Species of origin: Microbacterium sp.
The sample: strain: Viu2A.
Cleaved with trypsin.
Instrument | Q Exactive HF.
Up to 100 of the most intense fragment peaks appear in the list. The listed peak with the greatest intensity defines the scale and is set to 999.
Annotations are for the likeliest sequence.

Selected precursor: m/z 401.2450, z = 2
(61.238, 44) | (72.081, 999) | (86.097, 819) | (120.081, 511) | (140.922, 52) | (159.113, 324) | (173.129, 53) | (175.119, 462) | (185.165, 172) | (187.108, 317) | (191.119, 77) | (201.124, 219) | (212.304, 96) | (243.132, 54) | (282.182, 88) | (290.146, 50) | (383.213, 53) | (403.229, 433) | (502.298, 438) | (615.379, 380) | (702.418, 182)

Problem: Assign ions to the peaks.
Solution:
y1 +R 175.119
y2 +D 290.146
y3 +L 403.229
y4 +V 502.298
y5 +L 615.379
y6 +S 702.418
b2 +VS 187.108
b3-H2O 282.182
a2 159.113
internal SL-CO 173.129
internal SL 201.124
V immonium 72.081
L/I immonium 86.097

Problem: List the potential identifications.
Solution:
* VSLVLDR (99%)

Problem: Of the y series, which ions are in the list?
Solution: y1, y2, y3, y4, y5 and y6.

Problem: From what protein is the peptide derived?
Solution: Beta sliding clamp (MLI01_01620, A0A4Y4B4R4, Microbacterium maritypicum), residues 271 to 277 (other genes whose proteins hold it: 3).

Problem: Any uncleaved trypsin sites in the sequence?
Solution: No site was missed.